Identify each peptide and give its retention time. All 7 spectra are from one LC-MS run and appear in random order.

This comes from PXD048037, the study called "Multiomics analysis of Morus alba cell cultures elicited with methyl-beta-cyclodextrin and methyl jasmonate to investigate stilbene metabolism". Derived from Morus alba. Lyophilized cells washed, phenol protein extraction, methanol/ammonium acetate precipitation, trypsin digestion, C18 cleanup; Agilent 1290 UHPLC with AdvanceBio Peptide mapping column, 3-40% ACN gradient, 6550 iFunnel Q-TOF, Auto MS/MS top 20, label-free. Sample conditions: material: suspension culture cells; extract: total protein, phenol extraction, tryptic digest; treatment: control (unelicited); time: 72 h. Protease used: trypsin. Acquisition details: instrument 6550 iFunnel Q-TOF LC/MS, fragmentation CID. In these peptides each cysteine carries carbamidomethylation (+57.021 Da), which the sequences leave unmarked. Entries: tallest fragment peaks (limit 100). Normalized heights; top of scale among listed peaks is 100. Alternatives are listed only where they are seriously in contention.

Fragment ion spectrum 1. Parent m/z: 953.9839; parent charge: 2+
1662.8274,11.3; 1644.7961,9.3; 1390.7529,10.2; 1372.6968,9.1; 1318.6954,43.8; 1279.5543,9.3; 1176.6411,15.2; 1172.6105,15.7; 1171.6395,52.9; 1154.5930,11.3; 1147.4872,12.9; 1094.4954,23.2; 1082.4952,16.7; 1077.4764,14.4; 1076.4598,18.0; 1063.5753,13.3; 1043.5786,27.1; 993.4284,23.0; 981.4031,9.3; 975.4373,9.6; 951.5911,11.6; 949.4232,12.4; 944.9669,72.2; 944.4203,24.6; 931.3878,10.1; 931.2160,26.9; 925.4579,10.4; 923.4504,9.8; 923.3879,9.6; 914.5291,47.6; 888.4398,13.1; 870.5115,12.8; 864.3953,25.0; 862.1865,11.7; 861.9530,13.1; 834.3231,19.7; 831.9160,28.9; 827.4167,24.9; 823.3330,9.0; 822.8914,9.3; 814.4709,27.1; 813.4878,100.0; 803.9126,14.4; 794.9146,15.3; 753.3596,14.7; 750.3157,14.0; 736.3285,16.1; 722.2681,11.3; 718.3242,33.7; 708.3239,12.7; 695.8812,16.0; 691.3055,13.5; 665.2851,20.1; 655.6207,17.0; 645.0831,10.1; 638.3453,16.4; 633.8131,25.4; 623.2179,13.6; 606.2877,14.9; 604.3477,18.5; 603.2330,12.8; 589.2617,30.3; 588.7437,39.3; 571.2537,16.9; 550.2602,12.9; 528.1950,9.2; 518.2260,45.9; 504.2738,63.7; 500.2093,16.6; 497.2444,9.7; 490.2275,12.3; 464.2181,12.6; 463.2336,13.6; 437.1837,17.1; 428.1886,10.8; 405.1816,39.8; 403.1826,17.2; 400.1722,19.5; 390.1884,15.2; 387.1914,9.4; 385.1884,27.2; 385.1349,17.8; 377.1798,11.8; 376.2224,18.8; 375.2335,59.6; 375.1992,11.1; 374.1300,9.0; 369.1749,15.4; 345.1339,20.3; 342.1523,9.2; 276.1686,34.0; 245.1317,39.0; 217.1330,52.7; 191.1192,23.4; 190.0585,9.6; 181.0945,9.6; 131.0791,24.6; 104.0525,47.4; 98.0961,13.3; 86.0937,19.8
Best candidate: MIGTDAFQETPIVEVTR
Match probability: 99%
Runners-up: none
Ion assignments: 276.1686 = y2 | 375.2335 = y3 | 504.2738 = y4 | 813.4878 = y7 | 914.5291 = y8 | 1043.5786 = y9 | 1171.6395 = y10 | 1318.6954 = y11 | 1662.8274 = y15 | 831.9160 = y15++ | 245.1317 = b2 | 518.2260 = b5 | 589.2617 = b6 | 736.3285 = b7 | 864.3953 = b8 | 993.4284 = b9 | 1094.4954 = b10 | 1154.5930 = y10-NH3 | 1372.6968 = y12-NH3 | 1644.7961 = y15-H2O | 385.1884 = b4-H2O | 500.2093 = b5-H2O | 571.2537 = b6-H2O | 718.3242 = b7-H2O | 975.4373 = b9-H2O | 1076.4598 = b10-H2O | 217.1330 = a2 | 490.2275 = a5 | 944.9669 = p-H2O++ | 86.0937 = L/I immonium | 104.0525 = M immonium
tR = 73.1 min

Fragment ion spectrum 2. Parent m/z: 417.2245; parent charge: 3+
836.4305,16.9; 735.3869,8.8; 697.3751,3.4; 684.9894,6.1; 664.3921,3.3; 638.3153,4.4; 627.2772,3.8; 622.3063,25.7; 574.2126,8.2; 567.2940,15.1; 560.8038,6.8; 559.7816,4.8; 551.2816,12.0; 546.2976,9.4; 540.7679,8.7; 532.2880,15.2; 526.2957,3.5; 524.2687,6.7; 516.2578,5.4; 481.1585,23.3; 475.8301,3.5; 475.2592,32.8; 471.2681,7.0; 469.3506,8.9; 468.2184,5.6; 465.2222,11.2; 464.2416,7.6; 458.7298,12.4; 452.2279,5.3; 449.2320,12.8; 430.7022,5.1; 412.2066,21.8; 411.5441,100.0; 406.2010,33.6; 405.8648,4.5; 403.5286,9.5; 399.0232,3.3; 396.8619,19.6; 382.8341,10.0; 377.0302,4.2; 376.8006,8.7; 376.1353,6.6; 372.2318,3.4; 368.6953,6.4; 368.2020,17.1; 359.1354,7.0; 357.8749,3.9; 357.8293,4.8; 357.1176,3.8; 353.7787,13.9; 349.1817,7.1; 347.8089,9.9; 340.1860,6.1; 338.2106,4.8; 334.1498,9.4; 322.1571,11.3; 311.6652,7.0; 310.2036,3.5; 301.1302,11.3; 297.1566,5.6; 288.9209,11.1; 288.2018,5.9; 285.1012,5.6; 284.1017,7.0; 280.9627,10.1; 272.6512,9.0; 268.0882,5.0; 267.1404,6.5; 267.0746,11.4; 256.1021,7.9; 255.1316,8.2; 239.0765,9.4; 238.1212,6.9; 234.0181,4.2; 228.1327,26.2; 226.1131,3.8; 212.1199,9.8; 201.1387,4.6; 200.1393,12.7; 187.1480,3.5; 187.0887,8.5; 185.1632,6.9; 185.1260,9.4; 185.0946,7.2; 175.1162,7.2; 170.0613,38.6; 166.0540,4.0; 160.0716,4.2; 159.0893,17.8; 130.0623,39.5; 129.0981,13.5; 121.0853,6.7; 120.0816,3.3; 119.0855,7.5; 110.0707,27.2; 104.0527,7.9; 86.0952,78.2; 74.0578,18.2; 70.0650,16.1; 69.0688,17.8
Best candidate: WNITLFHYR
Match probability: 90%
Runners-up: none
Ion assignments: 175.1162 = y1 | 238.1212 = y3++ | 622.3063 = y4 | 735.3869 = y5 | 368.2020 = y5++ | 836.4305 = y6 | 475.2592 = y7++ | 532.2880 = y8++ | 301.1302 = b2 | 284.1017 = b2-NH3 | 411.5441 = p-NH3+++ | 86.0952 = L/I immonium | 110.0707 = H immonium | 120.0816 = F immonium | 159.0893 = W immonium
tR = 68.5 min

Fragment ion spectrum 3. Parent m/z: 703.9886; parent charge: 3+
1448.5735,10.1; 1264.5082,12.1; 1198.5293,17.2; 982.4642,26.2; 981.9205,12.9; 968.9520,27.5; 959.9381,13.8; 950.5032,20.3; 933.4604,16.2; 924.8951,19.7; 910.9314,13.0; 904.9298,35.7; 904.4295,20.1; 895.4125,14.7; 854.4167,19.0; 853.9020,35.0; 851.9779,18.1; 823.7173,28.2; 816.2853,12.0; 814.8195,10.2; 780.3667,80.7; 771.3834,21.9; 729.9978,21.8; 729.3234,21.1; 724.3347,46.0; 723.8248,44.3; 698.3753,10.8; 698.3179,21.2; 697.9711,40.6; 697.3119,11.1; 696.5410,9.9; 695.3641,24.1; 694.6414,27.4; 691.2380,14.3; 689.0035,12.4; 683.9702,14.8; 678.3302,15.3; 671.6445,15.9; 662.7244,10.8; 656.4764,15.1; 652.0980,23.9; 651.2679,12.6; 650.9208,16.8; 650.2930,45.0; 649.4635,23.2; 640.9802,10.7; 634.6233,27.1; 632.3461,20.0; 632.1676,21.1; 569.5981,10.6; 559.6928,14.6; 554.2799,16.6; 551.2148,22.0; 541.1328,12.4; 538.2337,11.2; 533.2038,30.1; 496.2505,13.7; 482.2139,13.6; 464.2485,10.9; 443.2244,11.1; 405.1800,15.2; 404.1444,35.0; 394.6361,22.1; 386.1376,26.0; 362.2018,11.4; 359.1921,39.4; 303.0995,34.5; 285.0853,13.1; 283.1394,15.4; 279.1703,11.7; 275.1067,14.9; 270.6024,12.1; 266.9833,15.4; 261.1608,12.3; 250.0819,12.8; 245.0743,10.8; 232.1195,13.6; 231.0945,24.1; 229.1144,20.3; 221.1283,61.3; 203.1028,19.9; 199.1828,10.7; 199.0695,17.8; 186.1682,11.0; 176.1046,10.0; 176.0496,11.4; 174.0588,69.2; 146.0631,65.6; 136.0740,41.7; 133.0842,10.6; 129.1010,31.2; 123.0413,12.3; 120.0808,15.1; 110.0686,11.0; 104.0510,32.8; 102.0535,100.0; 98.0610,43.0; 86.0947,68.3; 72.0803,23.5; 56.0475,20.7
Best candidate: (ac)-METFLFTSESVNEGHPDK
Match probability: 99%
Runners-up: none
Ion assignments: 359.1921 = y3 | 496.2505 = y4 | 895.4125 = y8 | 982.4642 = y9 | 1198.5293 = y11 | 650.2930 = y12++ | 723.8248 = y13++ | 780.3667 = y14++ | 853.9020 = y15++ | 904.4295 = y16++ | 968.9520 = y17++ | 174.0588 = b1 | 303.0995 = b2 | 404.1444 = b3 | 551.2148 = b4 | 924.8951 = b16++ | 129.1010 = y1-H2O | 959.9381 = y17-H2O++ | 285.0853 = b2-H2O | 386.1376 = b3-H2O | 533.2038 = b4-H2O | 146.0631 = a1 | 275.1067 = a2 | 697.9711 = p-H2O+++ | 203.1028 = internal ET-CO | 231.0945 = internal ET | 261.1608 = internal FL | 72.0803 = V immonium | 86.0947 = L/I immonium | 102.0535 = E immonium | 104.0510 = M immonium | 110.0686 = H immonium | 120.0808 = F immonium | 904.9298 = y16++ 13C
tR = 79.9 min

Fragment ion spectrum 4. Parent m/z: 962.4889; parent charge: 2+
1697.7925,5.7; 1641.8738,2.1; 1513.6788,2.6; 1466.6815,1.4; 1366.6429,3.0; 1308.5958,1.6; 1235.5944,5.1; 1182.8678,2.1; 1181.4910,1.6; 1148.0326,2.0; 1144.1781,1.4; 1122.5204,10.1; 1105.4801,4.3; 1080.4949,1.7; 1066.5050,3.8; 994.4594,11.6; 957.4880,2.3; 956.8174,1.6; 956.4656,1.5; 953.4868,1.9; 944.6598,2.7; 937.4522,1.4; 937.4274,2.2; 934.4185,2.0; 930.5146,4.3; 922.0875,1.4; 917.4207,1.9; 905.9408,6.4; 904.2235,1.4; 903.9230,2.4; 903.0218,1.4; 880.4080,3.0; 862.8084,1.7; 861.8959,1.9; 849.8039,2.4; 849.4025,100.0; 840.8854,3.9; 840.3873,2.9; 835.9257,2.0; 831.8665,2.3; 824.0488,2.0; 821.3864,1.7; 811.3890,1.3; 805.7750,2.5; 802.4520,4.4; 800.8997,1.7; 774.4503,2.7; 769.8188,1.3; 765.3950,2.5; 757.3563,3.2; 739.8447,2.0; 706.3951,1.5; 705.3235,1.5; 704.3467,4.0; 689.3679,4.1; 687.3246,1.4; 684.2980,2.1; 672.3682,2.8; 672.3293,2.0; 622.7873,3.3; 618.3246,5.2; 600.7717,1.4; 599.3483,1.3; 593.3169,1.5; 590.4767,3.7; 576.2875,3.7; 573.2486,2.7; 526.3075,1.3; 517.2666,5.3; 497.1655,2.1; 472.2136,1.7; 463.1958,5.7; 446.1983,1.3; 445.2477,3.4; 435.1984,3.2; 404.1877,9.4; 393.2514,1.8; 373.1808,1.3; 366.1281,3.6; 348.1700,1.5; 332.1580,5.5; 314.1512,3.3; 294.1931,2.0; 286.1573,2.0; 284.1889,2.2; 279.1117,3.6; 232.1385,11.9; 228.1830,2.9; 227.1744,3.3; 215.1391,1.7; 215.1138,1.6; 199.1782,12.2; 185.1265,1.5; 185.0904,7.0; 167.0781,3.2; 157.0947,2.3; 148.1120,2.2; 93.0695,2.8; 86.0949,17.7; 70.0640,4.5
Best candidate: IIPSFMLQGGDFTLGDGR
Match probability: 99%
Runners-up: none
Ion assignments: 232.1385 = y2 | 404.1877 = y4 | 517.2666 = y5 | 618.3246 = y6 | 765.3950 = y7 | 880.4080 = y8 | 937.4274 = y9 | 994.4594 = y10 | 1122.5204 = y11 | 1235.5944 = y12 | 1366.6429 = y13 | 757.3563 = y14++ | 1697.7925 = y16 | 849.4025 = y16++ | 905.9408 = y17++ | 227.1744 = b2 | 689.3679 = b6 | 802.4520 = b7 | 930.5146 = b8 | 215.1138 = y2-NH3 | 1105.4801 = y11-NH3 | 840.3873 = y16-H2O++ | 840.8854 = y16-NH3++ | 393.2514 = b4-H2O | 199.1782 = a2 | 953.4868 = p-H2O++ | 185.0904 = internal PS | 215.1391 = internal TL | 314.1512 = internal PSF-H2O | 332.1580 = internal PSF | 576.2875 = internal PSFML | 704.3467 = internal PSFMLQ | 70.0640 = P immonium | 86.0949 = L/I immonium
tR = 87.1 min

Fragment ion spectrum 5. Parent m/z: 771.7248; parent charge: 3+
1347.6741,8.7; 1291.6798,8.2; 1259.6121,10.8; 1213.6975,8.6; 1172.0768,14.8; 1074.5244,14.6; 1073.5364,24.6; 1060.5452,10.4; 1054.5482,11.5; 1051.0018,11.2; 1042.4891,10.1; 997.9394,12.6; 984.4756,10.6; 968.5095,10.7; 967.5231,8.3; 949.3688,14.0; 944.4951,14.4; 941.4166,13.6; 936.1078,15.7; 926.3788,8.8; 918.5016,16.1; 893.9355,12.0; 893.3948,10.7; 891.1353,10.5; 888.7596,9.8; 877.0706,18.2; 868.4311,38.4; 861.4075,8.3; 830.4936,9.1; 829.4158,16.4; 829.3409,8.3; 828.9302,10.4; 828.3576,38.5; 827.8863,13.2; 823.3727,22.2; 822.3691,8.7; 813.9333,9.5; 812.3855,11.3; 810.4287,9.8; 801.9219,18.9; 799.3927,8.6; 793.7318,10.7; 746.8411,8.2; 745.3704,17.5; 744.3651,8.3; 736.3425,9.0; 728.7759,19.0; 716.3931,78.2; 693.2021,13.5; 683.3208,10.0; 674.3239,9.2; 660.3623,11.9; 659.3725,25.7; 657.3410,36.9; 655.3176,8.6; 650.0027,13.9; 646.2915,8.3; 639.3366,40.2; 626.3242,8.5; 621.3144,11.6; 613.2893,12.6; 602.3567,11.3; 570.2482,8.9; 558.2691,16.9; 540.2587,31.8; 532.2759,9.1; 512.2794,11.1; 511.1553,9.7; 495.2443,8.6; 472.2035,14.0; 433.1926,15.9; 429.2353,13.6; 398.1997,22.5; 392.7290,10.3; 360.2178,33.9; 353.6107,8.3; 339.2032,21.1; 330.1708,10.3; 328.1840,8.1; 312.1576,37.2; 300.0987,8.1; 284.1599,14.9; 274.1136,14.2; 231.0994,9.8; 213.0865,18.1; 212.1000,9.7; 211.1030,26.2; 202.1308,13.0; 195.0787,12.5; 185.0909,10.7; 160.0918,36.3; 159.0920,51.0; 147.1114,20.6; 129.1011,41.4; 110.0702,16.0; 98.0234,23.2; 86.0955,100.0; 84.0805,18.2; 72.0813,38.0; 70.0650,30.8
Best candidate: ETVVEVPNVSWEDIGGLENVK
Match probability: 99%
Runners-up: none
Ion assignments: 147.1114 = y1 | 360.2178 = y3 | 602.3567 = y5 | 659.3725 = y6 | 716.3931 = y7 | 944.4951 = y9 | 1073.5364 = y10 | 1259.6121 = y11 | 828.9302 = y15++ | 231.0994 = b2 | 330.1708 = b3 | 429.2353 = b4 | 558.2691 = b5 | 657.3410 = b6 | 868.4311 = b8 | 967.5231 = b9 | 1054.5482 = b10 | 129.1011 = y1-H2O | 621.3144 = y11-H2O++ | 213.0865 = b2-H2O | 312.1576 = b3-H2O | 540.2587 = b5-H2O | 639.3366 = b6-H2O | 328.1840 = internal VVE | 70.0650 = P immonium | 72.0813 = V immonium | 84.0805 = K-NH3 immonium | 86.0955 = L/I immonium | 159.0920 = W immonium
tR = 85.6 min

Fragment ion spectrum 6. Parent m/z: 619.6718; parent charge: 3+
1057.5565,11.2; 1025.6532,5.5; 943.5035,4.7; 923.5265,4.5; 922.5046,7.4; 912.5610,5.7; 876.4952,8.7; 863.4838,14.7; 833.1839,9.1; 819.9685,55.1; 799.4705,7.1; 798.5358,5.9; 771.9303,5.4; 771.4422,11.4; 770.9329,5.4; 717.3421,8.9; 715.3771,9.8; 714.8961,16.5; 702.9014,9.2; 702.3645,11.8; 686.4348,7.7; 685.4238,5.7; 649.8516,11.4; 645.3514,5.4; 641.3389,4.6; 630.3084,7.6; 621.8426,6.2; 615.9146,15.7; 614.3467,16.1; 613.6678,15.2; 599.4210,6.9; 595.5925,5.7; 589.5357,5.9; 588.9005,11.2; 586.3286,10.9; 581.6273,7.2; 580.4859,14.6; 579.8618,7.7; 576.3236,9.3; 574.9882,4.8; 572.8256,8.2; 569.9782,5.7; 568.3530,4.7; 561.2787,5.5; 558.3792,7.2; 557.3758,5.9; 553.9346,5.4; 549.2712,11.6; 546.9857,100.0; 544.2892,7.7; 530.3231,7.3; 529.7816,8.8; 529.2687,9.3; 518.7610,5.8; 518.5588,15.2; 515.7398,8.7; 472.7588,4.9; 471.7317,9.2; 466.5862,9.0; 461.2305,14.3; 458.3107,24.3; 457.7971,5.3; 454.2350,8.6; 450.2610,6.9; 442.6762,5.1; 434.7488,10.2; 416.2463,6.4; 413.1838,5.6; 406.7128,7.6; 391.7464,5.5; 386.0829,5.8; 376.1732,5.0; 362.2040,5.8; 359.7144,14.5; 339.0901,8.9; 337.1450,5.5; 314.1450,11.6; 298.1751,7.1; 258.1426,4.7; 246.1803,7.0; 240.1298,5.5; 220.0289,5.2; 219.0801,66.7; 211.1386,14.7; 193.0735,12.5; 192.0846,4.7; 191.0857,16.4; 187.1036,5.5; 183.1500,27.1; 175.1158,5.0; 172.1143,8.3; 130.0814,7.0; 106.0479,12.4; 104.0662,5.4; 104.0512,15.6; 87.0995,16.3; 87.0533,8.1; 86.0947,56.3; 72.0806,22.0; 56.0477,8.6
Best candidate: MSPLVSALHLYDVANVK
Match probability: 99%
Runners-up: none
Ion assignments: 246.1803 = y2 | 530.3231 = y5 | 645.3514 = y6 | 529.7816 = y9++ | 586.3286 = y10++ | 621.8426 = y11++ | 714.8961 = y13++ | 771.4422 = y14++ | 819.9685 = y15++ | 863.4838 = y16++ | 219.0801 = b2 | 191.0857 = a2 | 613.6678 = p-H2O+++ | 258.1426 = internal VSA | 298.1751 = internal SPL | 72.0806 = V immonium | 86.0947 = L/I immonium | 104.0512 = M immonium
tR = 83.1 min

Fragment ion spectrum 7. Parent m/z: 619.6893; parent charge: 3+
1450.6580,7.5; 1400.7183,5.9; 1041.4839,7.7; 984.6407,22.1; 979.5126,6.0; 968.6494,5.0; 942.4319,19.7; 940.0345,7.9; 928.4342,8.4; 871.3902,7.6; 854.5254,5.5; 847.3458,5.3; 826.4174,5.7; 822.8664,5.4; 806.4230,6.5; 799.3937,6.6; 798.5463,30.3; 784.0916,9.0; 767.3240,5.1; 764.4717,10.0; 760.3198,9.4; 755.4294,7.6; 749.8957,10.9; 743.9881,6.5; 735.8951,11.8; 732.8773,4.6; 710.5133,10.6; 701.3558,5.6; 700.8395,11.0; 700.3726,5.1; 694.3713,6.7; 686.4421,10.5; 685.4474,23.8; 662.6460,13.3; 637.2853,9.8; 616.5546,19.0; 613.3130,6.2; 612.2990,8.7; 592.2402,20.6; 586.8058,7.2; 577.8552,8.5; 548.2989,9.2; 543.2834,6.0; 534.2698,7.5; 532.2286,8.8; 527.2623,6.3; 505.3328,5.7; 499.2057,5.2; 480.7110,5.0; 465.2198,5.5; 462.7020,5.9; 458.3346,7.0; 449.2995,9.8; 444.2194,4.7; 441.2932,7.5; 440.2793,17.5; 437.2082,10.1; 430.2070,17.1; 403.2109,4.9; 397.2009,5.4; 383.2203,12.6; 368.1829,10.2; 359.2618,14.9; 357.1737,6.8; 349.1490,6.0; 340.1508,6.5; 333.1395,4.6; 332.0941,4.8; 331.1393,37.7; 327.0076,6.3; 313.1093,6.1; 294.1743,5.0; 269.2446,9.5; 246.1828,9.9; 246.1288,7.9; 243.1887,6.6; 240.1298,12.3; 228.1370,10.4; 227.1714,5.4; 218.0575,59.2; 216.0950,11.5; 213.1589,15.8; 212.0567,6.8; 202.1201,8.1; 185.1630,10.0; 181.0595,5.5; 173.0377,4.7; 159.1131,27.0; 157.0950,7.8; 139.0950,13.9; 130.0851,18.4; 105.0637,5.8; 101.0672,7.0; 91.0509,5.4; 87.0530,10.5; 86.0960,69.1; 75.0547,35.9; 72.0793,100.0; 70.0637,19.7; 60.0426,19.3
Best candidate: GCIVSQDLSVLNLVIVK
Match probability: 99%
Runners-up: none
Ion assignments: 246.1828 = y2 | 359.2618 = y3 | 458.3346 = y4 | 685.4474 = y6 | 798.5463 = y7 | 449.2995 = y8++ | 984.6407 = y9 | 218.0575 = b2 | 331.1393 = b3 | 430.2070 = b4 | 760.3198 = b7 | 130.0851 = y1-NH3 | 755.4294 = y14-NH3++ | 942.4319 = b9-H2O | 1041.4839 = b10-H2O | 357.1737 = internal QDL | 440.2793 = internal VLNL | 60.0426 = S immonium | 72.0793 = V immonium | 86.0960 = L/I immonium
tR = 98.5 min